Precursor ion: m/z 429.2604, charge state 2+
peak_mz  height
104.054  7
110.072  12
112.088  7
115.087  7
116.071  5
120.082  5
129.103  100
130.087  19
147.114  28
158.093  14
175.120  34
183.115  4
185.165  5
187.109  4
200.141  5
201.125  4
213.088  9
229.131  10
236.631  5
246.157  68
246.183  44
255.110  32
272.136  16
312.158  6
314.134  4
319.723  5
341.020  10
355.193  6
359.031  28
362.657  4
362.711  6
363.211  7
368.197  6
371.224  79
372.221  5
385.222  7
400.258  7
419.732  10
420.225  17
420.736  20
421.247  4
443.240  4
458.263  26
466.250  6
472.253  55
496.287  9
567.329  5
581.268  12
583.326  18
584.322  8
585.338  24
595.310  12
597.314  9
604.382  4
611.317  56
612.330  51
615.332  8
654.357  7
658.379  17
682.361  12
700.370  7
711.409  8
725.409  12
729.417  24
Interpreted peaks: 147.114 y1 +K; 246.183 y2 +V; 458.263 y4 +PD; 658.379 y6 +TV; 729.417 y7 +A; 200.141 b2 +KA; 400.258 b4 +TV; 612.330 b6 +PD; 711.409 b7 +V; 129.103 y1-H2O; 130.087 y1-NH3; 183.115 b2-NH3; 595.310 b6-NH3; 312.158 internal VPD
Peptide call: KATVPDVK, probability 99%
Modifications: none; Monoisotopic mass: 856.5018 Da; Error: +5.2 ppm; Measured neutral mass: 856.506 Da
Another precursor seems to contribute: DRLPEAR, charge 2, m/z 428.74; its peaks: 175.120 y1; 246.157 y2; 272.136 b2; 385.222 b3; 472.253 y4; 585.338 y5; 611.317 b5

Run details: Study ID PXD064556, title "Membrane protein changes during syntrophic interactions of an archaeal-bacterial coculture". Species listed for the study: Nitratidesulfovibrio vulgaris str. Hildenborough and Methanococcus maripaludis S2. Digestion protease: trypsin. Instrument = Orbitrap Exploris 480; fragmentation = HCD.